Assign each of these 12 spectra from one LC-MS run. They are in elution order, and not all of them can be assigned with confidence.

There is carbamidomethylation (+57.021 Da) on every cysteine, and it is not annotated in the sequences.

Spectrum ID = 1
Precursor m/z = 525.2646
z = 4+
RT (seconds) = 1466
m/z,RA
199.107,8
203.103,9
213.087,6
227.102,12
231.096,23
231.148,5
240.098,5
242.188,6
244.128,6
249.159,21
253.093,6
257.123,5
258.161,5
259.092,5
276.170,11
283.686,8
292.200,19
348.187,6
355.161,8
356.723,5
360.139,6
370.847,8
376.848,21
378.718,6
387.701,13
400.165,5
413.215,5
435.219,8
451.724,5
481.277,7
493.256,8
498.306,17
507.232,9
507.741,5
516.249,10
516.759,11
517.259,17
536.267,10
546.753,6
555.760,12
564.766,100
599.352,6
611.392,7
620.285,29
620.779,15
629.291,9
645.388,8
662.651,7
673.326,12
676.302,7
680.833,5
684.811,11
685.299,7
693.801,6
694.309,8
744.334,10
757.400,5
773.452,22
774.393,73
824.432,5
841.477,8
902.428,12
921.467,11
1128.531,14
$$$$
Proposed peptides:
* LKQQITEEPEQTHTSSNK (99%)
Calculated monoisotopic mass: 2097.0338 Da
Mass error: -2.2 ppm
Intensity explained: 58%
Explained peaks: y3 348.187; y4 435.219; y5 536.267; y6 673.326; y8 902.428; y8^2+ 451.724; y9^2+ 516.249; y10 1128.531; y10^2+ 564.766; y10^3+ 376.848; y11^2+ 629.291; y12^2+ 693.801; y13^2+ 744.334; b2 242.188; b4 498.306; b5 611.392; b6^2+ 356.723; b7 841.477; y2-17 244.128; y9-18^2+ 507.232; y10-18^2+ 555.760; y11-18^2+ 620.285; y11-17^2+ 620.779; y12-18^2+ 684.811; y12-17^2+ 685.299; b4-17 481.277; EP-28 internal 199.107; TE-28 internal 203.103; TE-18 internal 213.087; EP internal 227.102; TE internal 231.096; QQ internal 257.123; EE internal 259.092; PEQ internal 355.161; TEE internal 360.139

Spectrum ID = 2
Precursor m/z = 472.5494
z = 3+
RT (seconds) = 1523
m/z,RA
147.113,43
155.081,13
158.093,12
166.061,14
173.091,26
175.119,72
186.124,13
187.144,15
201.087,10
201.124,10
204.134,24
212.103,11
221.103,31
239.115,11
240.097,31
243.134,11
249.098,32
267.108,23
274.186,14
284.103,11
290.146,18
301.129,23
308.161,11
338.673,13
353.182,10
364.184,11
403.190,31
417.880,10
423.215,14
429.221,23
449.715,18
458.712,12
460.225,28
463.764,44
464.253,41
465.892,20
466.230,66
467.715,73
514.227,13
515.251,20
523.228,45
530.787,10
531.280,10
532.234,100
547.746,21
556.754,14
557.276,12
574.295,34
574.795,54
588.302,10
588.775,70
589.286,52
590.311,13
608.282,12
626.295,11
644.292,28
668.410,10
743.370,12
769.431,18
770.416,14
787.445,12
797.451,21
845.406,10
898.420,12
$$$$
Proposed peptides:
* AESTETAHAIDDR (90%)
Calculated monoisotopic mass: 1414.6325 Da
Mass error: -4.3 ppm
Intensity explained: 14%
Explained peaks: y1 175.119; y2 290.146; y5 589.286; y8^2+ 449.715; y11^2+ 608.282; b2 201.087; y1-17 158.093; a2 173.091

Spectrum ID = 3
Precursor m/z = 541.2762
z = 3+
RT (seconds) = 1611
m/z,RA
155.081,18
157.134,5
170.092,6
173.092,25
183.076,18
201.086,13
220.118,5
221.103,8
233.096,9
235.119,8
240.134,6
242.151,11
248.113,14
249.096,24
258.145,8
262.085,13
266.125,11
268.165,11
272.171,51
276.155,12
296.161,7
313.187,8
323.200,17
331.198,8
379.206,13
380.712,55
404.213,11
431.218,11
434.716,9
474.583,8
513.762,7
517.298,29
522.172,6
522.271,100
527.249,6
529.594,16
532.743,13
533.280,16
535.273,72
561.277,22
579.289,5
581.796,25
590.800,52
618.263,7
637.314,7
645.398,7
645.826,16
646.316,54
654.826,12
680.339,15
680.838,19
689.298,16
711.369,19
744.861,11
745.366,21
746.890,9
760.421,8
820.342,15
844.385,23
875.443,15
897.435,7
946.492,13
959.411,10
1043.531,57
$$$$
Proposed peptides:
* EAIQHPADDKLQEK (99%)
Calculated monoisotopic mass: 1620.8107 Da
Mass error: -2.5 ppm
Intensity explained: 68%
Explained peaks: y2 276.155; y3 404.213; y4 517.298; y5 645.398; y5^2+ 323.200; y6 760.421; y6^2+ 380.712; y7 875.443; y8 946.492; y9 1043.531; y9^2+ 522.271; y10^2+ 590.800; y11^2+ 654.826; y12^2+ 711.369; y12^3+ 474.583; y13^2+ 746.890; b2 201.086; b5 579.289; y2-18 258.145; y9-17^2+ 513.762; y10-18^2+ 581.796; y11-18^2+ 645.826; y11-17^2+ 646.316; b2-18 183.076; b3-18 296.161; b5-18 561.277; b8-18 844.385; b9-18 959.411; a2 173.092; precursor-18^3+ 535.273; HP internal 235.119; IQ internal 242.151; QH internal 266.125; AIQ internal 313.187; IQH internal 379.206

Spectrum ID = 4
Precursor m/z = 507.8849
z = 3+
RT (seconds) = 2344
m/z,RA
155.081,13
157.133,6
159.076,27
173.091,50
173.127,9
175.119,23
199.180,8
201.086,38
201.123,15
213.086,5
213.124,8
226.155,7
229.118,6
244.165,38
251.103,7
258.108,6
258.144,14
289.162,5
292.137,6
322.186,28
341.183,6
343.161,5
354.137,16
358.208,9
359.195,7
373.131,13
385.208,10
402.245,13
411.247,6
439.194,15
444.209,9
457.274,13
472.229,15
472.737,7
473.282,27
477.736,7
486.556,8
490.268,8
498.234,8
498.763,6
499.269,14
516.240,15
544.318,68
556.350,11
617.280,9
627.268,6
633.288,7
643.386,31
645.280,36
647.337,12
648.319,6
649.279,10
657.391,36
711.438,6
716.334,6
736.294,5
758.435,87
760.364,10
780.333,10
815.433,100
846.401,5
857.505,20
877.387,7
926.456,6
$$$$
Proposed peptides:
* ERTEEPM(ox)EMEPK (60%)
* ERTEEPMEM(ox)EPK (30%)
Explained peaks (best match): y2 244.165; y5 633.288; y6 780.333; y7 877.387; y7^2+ 439.194; b4 516.240; b5 645.280; y2-18 226.155; b4-18 498.234; b5-18 627.268; precursor-64^3+ 486.556
Probably mixed in: AEGDVAALNR, charge 2, m/z 508.26; its peaks: y1 175.119; b2 201.086; b3 258.108; y2 289.162; b4 373.131; y3 402.245; y4 473.282; y5 544.318; y6 643.386; y8 815.433

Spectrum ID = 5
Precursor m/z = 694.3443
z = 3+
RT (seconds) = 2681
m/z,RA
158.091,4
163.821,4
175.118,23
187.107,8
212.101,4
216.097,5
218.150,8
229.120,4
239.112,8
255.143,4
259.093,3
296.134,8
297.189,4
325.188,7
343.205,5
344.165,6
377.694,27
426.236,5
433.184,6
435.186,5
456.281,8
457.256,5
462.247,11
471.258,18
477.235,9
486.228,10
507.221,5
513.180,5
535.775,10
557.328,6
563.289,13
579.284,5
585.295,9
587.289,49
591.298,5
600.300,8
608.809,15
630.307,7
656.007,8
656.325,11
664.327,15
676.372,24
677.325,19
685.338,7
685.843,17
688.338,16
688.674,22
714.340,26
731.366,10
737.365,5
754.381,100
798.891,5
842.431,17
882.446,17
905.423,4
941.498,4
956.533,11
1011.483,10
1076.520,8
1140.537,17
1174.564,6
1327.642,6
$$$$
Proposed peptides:
* DRVDVEKVEEQPGEQAPR (99%)
Calculated monoisotopic mass: 2080.0185 Da
Mass error: -3.6 ppm
Intensity explained: 56%
Explained peaks: y1 175.118; y3 343.205; y5 600.300; y7 754.381; y7^2+ 377.694; y8 882.446; y9 1011.483; y10 1140.537; b4 486.228; b5 585.295; b6 714.340; b7 842.431; b8 941.498; b8^2+ 471.258; b9^2+ 535.775; b11 1327.642; b11^2+ 664.327; b16^2+ 905.423; y1-17 158.091; y2-17 255.143; y7-17 737.365; b8-18^2+ 462.247; b10-18^2+ 591.298; precursor-18^3+ 688.338; precursor-17^3+ 688.674; EE internal 259.093; VEKV internal 456.281

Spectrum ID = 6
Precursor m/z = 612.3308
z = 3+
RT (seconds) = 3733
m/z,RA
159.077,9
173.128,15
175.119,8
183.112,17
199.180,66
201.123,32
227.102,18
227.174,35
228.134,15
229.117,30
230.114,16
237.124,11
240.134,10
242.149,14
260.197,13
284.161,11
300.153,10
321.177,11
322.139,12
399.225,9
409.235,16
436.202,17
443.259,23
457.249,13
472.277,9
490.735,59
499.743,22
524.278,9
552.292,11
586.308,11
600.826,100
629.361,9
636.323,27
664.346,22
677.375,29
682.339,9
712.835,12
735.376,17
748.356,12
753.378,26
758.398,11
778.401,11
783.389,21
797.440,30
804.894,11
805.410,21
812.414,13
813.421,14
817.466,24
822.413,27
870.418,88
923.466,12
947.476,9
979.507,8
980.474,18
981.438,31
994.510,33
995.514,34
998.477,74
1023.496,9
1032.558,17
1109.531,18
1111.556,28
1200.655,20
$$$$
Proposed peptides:
* ISTYGLPAGGIQPHPQAK (90%)
Calculated monoisotopic mass: 1833.9737 Da
Mass error: -1.7 ppm
Intensity explained: 20%
Explained peaks: y4 443.259; y6 677.375; y10 1032.558; y11^2+ 552.292; y12 1200.655; y12^2+ 600.826; b2 201.123; b2-18 183.112; b3-18 284.161; a2 173.128
Probably mixed in: IDATSASMLASR, charge 2, m/z 611.81; its peaks: y1 175.119; b2 229.117; b3 300.153; y6 664.346; y7 735.376; y8 822.413; y9 923.466; y11 1109.531

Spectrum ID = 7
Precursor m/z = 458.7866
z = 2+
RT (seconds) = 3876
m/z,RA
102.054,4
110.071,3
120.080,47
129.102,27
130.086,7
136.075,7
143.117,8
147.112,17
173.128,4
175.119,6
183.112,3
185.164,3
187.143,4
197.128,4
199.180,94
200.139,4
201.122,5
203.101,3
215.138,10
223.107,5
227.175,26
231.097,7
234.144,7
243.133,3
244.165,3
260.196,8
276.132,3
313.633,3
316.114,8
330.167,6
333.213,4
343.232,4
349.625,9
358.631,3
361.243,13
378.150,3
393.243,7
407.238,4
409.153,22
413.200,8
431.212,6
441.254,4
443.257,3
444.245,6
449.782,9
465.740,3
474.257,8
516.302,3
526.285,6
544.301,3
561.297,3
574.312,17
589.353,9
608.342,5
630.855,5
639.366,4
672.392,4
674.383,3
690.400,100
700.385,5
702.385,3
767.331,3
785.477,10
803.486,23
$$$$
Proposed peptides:
* LLTEVTLK (99%)
Calculated monoisotopic mass: 915.5641 Da
Mass error: -5.9 ppm
Intensity explained: 63%
Explained peaks: y1 147.112; y2 260.196; y3 361.243; y5 589.353; y6 690.400; y7 803.486; b2 227.175; y1-18 129.102; y1-17 130.086; y3-18 343.232; y6-18 672.392; y7-18 785.477; y7-18^2+ 393.243; b6-18 639.366; a2 199.180; precursor-18^2+ 449.782; VT-28 internal 173.128; VT-18 internal 183.112; LT-28 internal 187.143; LT-18 internal 197.128; VT internal 201.122; TE-28 internal 203.101; LT internal 215.138; TE internal 231.097; TEV internal 330.167; TEVT internal 431.212; Imm-E 102.054

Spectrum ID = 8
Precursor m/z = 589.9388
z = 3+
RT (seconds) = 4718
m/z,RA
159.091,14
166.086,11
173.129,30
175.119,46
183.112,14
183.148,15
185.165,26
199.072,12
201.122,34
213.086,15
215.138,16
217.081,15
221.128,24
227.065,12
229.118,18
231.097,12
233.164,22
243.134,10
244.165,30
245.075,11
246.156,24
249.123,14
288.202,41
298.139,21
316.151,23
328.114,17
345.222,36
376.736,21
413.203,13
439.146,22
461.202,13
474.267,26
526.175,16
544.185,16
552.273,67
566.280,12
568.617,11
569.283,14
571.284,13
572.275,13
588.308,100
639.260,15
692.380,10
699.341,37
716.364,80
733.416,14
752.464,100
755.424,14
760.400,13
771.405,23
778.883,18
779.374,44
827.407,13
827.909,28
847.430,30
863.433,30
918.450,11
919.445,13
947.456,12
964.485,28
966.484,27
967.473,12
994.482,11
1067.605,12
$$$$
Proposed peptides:
* EDTESLETFQNEVAR (99%)
Calculated monoisotopic mass: 1766.7959 Da
Mass error: -0.7 ppm
Intensity explained: 33%
Explained peaks: y1 175.119; y2 246.156; y3 345.222; y4 474.267; y5 588.308; y6 716.364; y7 863.433; y8 964.485; b2 245.075; y5-17 571.284; y6-17 699.341; y8-17 947.456; b2-18 227.065; b3-18 328.114; b5-18 544.185; a2 217.081

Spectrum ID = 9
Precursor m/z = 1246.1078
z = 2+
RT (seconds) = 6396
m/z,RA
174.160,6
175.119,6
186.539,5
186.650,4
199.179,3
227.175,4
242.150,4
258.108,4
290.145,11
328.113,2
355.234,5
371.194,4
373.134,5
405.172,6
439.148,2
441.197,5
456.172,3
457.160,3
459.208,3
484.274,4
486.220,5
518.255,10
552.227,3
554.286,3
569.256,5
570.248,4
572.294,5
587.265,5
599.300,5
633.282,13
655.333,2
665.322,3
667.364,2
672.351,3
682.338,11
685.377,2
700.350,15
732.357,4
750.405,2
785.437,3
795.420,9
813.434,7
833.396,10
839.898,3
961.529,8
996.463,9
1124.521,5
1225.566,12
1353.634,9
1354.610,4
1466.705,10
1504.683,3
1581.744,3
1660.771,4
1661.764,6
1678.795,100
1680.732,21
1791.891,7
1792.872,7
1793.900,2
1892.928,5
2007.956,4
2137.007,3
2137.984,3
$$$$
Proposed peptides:
* ILQEDTLPDLQTQYTVDIDDR (99%)
Calculated monoisotopic mass: 2490.2126 Da
Mass error: -4.6 ppm
Intensity explained: 74%
Explained peaks: y1 175.119; y2 290.145; y3 405.172; y4 518.255; y5 633.282; y6 732.357; y7 833.396; y8 996.463; y9 1124.521; y10 1225.566; y11 1353.634; y12 1466.705; y13 1581.744; y14 1678.795; y14^2+ 839.898; y15 1791.891; y16 1892.928; y17 2007.956; y18 2137.007; b2 227.175; b3 355.234; b4 484.274; b5 599.300; b6 700.350; b7 813.434; y14-18 1660.771; y14-17 1661.764; b6-18 682.338; b7-18 795.420; a2 199.179; a6 672.351; a7 785.437; LQ internal 242.150; QE internal 258.108; LQE internal 371.194; QED internal 373.134; EDTL internal 459.208; LQED internal 486.220

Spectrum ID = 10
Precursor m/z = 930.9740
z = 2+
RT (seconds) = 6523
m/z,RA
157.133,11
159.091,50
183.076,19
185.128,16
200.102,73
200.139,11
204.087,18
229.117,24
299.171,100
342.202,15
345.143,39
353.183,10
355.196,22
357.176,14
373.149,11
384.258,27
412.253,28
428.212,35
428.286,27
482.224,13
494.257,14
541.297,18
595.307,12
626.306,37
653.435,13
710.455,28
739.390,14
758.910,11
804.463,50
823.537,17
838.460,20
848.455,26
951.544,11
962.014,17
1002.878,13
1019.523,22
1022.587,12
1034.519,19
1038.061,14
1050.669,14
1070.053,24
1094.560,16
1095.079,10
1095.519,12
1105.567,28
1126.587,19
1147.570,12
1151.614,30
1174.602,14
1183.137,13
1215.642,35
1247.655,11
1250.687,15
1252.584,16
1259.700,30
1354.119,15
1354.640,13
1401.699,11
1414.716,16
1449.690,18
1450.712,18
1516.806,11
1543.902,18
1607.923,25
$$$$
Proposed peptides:
* IQGLTGNVQFDHYGRR (60%)
Explained peaks: y12 1449.690; b3 299.171; b4 412.253; a4 384.258
Probably mixed in: AQVEIITDGEEPAEM(ox)IQVLGPKPALK, charge 3, m/z 931.50; its peaks: b2 200.102; b4 428.212; y4 428.286; b5 541.297; y6 653.435; y7 710.455; y8 823.537; y10 1050.669; y15 1607.923

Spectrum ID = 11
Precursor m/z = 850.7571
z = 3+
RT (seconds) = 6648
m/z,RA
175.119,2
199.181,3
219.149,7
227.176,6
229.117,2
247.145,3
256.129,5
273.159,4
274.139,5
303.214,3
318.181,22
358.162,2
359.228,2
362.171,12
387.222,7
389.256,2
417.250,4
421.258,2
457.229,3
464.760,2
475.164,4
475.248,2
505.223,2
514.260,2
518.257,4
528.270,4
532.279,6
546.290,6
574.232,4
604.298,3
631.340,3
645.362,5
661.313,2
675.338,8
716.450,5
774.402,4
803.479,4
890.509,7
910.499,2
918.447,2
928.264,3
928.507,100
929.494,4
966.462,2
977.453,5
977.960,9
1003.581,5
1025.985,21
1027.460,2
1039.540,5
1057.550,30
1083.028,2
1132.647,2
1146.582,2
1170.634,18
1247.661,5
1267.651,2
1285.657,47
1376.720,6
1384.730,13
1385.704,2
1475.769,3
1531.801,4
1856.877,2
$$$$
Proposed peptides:
* SSVIIPPPDYLECLTMGATSDKR (90%)
Calculated monoisotopic mass: 2549.2506 Da
Mass error: -0.4 ppm
Intensity explained: 13%
Explained peaks: y1 175.119; y2 303.214; y9 966.462; y17^2+ 977.453; y18^2+ 1025.985; b3 274.139; b4 387.222; b3-18 256.129; a4 359.228; y17^2+ isotope 977.960
Probably mixed in: AVFVDLEPTVIDEVR, charge 2, m/z 851.46; its peaks: b3 318.181; b4 417.250; y4 518.257; b5 532.279; y5 631.340; b6 645.362; b7 774.402; y8 928.507; y9 1057.550; y10 1170.634; y11 1285.657; y12 1384.730; y13 1531.801

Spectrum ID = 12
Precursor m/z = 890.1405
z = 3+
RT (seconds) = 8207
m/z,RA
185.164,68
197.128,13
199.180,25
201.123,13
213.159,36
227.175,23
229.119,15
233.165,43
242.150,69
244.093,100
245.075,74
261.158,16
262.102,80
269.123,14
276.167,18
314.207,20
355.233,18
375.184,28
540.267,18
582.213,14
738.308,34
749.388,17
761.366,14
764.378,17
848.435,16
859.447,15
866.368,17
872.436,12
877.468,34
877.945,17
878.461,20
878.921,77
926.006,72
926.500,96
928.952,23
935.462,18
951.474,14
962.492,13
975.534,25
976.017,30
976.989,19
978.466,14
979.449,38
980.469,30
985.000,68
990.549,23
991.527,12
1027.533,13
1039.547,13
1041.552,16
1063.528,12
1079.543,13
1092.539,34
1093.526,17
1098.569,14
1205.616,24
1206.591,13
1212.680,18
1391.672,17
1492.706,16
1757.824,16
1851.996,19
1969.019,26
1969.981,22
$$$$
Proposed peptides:
* IVTYTGELLLQGVHDDVDIVLLQD (90%)
Calculated monoisotopic mass: 2667.4007 Da
Mass error: -0.4 ppm
Intensity explained: 36%
Explained peaks: y2 262.102; y3 375.184; b2 213.159; b3 314.207; b7 764.378; b8 877.468; b9 990.549; b16^2+ 877.945; b18 1969.019; b18^2+ 985.000; b19^2+ 1041.552; y2-18 244.093; y2-17 245.075; b8-18 859.447; a2 185.164; LLQ internal 355.233

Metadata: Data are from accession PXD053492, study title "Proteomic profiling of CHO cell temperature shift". Sample from Cricetulus griseus. Proteolysis: trypsin. Mass spectrometer Orbitrap Eclipse, fragmentation HCD.